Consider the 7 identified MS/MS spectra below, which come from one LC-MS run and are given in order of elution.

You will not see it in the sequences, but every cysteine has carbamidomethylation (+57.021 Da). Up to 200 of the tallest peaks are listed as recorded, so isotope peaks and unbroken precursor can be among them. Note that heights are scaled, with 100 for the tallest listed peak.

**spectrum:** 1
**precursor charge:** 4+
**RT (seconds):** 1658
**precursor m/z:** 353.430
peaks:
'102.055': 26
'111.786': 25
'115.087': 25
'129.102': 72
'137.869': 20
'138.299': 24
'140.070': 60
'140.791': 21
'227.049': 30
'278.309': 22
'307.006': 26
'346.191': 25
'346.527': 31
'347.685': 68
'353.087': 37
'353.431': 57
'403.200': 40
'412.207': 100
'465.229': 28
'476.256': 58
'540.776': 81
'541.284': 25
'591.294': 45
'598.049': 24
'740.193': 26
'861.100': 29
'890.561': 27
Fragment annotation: 102.055 [immonium E]; 347.685 [y5++]; 353.431 [p++++]; 403.200 [y6-H2O++]; 412.207 [y6++]; 476.256 [y7++]; 540.776 [y8++]; 591.294 [y9++]
Match: QTTEKEAERYR
Match probability: 99%

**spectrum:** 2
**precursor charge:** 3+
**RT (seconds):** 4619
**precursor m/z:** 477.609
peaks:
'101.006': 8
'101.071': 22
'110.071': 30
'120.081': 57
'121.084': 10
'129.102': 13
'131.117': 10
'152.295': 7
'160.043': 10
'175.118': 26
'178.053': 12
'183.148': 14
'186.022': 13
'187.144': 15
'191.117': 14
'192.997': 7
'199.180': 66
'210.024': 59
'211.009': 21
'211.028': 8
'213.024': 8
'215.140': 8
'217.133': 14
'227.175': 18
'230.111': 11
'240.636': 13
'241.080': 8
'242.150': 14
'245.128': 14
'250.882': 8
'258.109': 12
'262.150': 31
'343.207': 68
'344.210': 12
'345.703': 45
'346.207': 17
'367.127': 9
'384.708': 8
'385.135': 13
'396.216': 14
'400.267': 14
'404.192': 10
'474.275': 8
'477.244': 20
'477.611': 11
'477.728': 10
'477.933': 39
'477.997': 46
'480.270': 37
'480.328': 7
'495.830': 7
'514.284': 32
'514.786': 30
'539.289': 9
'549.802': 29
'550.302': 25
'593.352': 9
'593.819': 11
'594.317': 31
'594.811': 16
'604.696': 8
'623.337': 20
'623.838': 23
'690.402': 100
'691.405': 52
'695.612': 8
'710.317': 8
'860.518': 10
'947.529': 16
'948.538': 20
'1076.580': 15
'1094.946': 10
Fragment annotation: 101.071 [immonium Q]; 110.071 [immonium H]; 175.118 [y1]; 199.180 [a2]; 227.175 [b2]; 230.111 [int. QE-CO]; 240.636 [y4++]; 242.150 [int. LQ]; 258.109 [int. QE]; 343.207 [y3]; 344.210 [y3 isotope]; 345.703 [y6++]; 346.207 [y6++ isotope]; 474.275 [y9++]; 480.270 [y4]; 593.352 [y5]; 593.819 [y11-H2O++]; 594.317 [y11-NH3++]; 690.402 [y6]; 691.405 [y6 isotope]; 860.518 [y8]; 947.529 [y9]; 1076.580 [y10]
Match: ILQESGLPLHPAR
Match probability: 99%

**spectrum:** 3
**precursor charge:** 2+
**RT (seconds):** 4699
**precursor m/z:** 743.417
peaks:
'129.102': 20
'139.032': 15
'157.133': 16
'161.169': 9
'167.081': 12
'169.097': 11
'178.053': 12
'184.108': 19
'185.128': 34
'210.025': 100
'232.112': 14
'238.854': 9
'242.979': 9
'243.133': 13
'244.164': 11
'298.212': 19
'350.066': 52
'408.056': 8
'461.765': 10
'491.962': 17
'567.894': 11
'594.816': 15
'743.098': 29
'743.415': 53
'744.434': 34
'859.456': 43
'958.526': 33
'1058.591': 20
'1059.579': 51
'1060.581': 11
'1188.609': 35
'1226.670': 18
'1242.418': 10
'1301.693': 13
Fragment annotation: 157.133 [a2]; 185.128 [b2]; 298.212 [b3]; 594.816 [y11++]; 743.415 [p++]; 859.456 [y8]; 958.526 [y9]; 1059.579 [y10]; 1060.581 [y10 isotope]; 1188.609 [y11]; 1301.693 [y12]
Match: IAIETVDGEVVKGR
Match probability: 90%

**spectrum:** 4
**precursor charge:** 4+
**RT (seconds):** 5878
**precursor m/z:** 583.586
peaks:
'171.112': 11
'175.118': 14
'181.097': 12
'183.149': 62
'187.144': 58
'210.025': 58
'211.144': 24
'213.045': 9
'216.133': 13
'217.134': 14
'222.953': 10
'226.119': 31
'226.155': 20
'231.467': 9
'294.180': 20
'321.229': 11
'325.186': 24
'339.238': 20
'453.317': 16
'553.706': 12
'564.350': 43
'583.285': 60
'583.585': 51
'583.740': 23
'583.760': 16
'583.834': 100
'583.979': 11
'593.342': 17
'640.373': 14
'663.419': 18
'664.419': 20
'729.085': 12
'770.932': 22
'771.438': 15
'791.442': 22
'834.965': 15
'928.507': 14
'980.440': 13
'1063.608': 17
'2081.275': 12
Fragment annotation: 226.155 [b2]; 294.180 [y2]; 321.229 [b3-H2O]; 325.186 [int. PQV]; 339.238 [b3]; 564.350 [b5]; 583.585 [p++++]; 583.834 [p++++ isotope]; 593.342 [y4]; 663.419 [b6]; 729.085 [b19+++]; 770.932 [b14++]; 771.438 [b14++ isotope]; 791.442 [y6]; 834.965 [y14++]; 1063.608 [y9]
Match: KPLPQVQYVSKGSKPTWLFK
Match probability: 90%

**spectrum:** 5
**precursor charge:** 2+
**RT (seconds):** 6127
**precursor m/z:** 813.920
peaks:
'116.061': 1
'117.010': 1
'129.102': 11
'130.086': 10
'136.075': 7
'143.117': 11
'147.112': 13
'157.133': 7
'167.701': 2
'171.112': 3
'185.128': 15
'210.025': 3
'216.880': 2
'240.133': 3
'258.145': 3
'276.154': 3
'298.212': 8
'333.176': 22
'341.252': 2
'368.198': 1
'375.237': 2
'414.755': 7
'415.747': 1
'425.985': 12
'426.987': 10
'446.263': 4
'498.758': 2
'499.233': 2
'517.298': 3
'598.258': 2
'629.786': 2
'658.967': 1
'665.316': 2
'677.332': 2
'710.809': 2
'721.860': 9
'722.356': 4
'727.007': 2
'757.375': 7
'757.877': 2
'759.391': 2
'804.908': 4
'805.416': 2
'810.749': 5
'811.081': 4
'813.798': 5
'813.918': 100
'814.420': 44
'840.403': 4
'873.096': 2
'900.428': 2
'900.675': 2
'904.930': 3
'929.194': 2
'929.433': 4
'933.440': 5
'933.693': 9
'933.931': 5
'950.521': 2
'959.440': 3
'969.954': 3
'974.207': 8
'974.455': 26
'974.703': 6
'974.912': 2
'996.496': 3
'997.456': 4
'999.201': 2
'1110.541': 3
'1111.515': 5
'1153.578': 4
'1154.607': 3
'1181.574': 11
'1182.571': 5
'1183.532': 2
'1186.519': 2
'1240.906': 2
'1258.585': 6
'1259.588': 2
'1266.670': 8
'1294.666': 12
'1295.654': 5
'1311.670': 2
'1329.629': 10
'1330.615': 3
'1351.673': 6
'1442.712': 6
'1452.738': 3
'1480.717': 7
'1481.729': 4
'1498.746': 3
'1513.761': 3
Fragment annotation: 129.102 [y1-H2O]; 130.086 [y1-NH3]; 136.075 [immonium Y]; 143.117 [int. IG-CO]; 147.112 [y1]; 157.133 [a2]; 171.112 [int. IG]; 185.128 [b2]; 258.145 [y2-H2O]; 276.154 [y2]; 298.212 [b3]; 333.176 [y3]; 446.263 [y4]; 498.758 [y8++]; 517.298 [y5]; 629.786 [y10++]; 665.316 [y11++]; 677.332 [y6]; 721.860 [y12++]; 722.356 [y12++ isotope]; 757.375 [y13++]; 757.877 [y13++ isotope]; 804.908 [p-H2O++]; 805.416 [p-H2O++ isotope]; 813.918 [p++]; 814.420 [p++ isotope]; 840.403 [y7]; 950.521 [b8]; 996.496 [y8]; 1110.541 [b9]; 1111.515 [y9]; 1153.578 [a10]; 1181.574 [b10]; 1182.571 [b10 isotope]; 1258.585 [y10]; 1259.588 [y10 isotope]; 1266.670 [a11]; 1294.666 [b11]; 1329.629 [y11]; 1351.673 [b12]; 1442.712 [y12]; 1452.738 [a13]; 1480.717 [b13]; 1481.729 [b13 isotope]; 1513.761 [y13]
Match: IALAFDRYCAIGEK
Match probability: 99%

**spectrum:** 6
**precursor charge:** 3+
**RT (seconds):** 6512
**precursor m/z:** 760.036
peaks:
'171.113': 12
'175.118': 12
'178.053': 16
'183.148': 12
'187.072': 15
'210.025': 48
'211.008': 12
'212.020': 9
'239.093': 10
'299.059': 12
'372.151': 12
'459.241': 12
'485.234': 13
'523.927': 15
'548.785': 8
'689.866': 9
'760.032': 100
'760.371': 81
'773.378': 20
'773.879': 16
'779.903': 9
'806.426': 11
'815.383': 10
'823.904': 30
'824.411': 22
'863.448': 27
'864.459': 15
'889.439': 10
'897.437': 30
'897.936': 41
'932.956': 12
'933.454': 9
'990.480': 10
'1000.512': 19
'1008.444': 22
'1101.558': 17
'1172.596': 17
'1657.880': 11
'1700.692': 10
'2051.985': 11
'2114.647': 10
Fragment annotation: 171.113 [b2]; 175.118 [y1]; 187.072 [int. GE]; 372.151 [int. GENA]; 459.241 [y3]; 485.234 [b5]; 760.032 [p+++]; 760.371 [p+++ isotope]; 773.378 [y14++]; 773.879 [y14++ isotope]; 806.426 [y6]; 815.383 [y15-NH3++]; 823.904 [y15++]; 824.411 [y15++ isotope]; 863.448 [y7]; 864.459 [y7 isotope]; 897.437 [y16++]; 897.936 [y16++ isotope]; 932.956 [y17++]; 933.454 [y17++ isotope]; 1000.512 [y8]; 1101.558 [y9]; 1172.596 [y10]
Match: LGENAFTSSAQATHGSLFHFR
Match probability: 99%

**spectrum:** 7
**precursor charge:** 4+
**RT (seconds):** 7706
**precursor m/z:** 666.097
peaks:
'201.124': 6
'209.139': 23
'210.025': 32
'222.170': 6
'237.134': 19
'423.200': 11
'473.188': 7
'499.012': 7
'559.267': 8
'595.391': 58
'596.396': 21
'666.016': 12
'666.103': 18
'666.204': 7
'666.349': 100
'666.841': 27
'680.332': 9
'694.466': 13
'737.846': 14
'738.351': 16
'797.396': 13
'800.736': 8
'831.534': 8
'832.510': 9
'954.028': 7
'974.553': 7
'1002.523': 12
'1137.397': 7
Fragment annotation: 209.139 [a2]; 237.134 [b2]; 423.200 [b4]; 473.188 [int. DLED]; 559.267 [b10++]; 595.391 [y5]; 596.396 [y5 isotope]; 666.103 [p++++]; 680.332 [b12++]; 694.466 [y6]; 737.846 [b13++]; 738.351 [b13++ isotope]; 797.396 [b21+++]; 831.534 [y7]
Match: HVADVHTEIDLEDVEQHVPLLPR
Match probability: 90%

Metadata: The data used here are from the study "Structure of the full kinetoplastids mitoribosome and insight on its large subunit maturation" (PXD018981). Species in the dataset: Leishmania tarentolae and Trypanosoma cruzi cruzi. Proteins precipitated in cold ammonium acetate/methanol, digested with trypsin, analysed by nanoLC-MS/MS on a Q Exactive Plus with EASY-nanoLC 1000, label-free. Digested with trypsin.